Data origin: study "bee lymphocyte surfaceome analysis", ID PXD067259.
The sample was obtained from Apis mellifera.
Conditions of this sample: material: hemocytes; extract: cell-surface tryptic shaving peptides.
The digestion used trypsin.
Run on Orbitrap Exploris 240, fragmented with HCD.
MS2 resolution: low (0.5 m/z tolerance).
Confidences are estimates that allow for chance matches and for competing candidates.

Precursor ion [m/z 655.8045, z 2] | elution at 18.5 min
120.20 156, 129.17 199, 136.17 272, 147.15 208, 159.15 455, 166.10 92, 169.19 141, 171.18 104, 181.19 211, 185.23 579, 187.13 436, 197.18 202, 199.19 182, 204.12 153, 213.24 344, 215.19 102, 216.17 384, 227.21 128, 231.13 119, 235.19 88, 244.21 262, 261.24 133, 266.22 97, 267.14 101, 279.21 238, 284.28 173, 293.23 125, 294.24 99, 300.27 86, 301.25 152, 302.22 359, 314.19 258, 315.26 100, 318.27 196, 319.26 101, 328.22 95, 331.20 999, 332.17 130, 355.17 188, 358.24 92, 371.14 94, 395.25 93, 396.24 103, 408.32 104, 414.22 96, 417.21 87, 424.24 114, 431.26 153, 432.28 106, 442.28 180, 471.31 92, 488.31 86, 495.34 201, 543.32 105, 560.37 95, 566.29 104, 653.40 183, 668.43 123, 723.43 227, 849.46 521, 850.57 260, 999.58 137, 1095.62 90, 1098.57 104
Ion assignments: y1 147.15 | y2 261.24 | y3 408.32 | y4 495.34 | y5 566.29 | y6 653.40 | y8 849.46 | y10 1095.62 | b2 216.17 | b3 331.20 | y1-H2O 129.17 | y2-NH3 244.21 | b2-NH3 199.19 | b3-NH3 314.19 | imm. F 120.20 | y8 isotope 850.57
Proposed peptides:
1) SQDMPVSASFNK	high
Modified residues: none
Explained intensity: 35%
Source protein: Uncharacterized protein LOC410829 isoform X1 (LOC410829, A0A7M7MWZ2)
Location: 3993-4004
Order taken from the database: S1-Q2, P5-V6